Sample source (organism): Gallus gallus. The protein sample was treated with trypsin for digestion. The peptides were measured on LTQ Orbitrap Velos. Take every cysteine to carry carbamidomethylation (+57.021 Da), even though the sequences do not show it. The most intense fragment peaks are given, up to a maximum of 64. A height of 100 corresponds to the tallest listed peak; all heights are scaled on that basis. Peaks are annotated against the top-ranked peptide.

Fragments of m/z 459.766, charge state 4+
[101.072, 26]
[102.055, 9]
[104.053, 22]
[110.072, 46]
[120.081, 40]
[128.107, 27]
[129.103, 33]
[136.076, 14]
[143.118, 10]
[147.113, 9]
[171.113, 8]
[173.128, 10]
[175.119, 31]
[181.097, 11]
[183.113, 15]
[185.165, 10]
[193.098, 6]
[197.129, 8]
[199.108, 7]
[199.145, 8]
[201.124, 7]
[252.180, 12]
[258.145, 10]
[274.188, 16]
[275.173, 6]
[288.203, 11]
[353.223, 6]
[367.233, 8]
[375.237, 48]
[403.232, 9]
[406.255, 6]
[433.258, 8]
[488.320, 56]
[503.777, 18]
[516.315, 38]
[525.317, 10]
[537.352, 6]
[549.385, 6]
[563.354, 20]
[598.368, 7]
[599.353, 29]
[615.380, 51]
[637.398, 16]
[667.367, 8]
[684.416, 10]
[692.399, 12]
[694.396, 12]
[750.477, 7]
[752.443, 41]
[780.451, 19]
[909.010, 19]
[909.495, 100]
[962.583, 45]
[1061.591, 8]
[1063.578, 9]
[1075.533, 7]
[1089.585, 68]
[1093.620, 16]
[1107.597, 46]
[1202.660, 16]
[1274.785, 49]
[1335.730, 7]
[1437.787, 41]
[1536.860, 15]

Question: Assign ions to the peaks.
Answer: 101.07 [Imm-Q] | 102.06 [Imm-E] | 110.07 [Imm-H] | 136.08 [Imm-Y] | 171.11 [int PT-CO] | 173.13 [int LS-CO] | 175.12 [y1] | 181.10 [int PT-H2O] | 183.11 [int LS-H2O] | 199.11 [int PT] | 201.12 [int LS] | 288.20 [y2] | 375.24 [y3] | 433.26 [b3] | 488.32 [y4] | 503.78 [b8²⁺] | 598.37 [y5-H2O] | 599.35 [y5-NH3] | 667.37 [b5] | 780.45 [b6] | 909.50 [b7] | 1089.59 [b9-H2O] | 1107.60 [b9] | 1202.66 [b10-H2O]

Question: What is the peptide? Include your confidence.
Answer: YLRPHLEPTLQLSLR, probability 0.99

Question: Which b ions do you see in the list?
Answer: b3, b5, b6, b7, b8 and b9.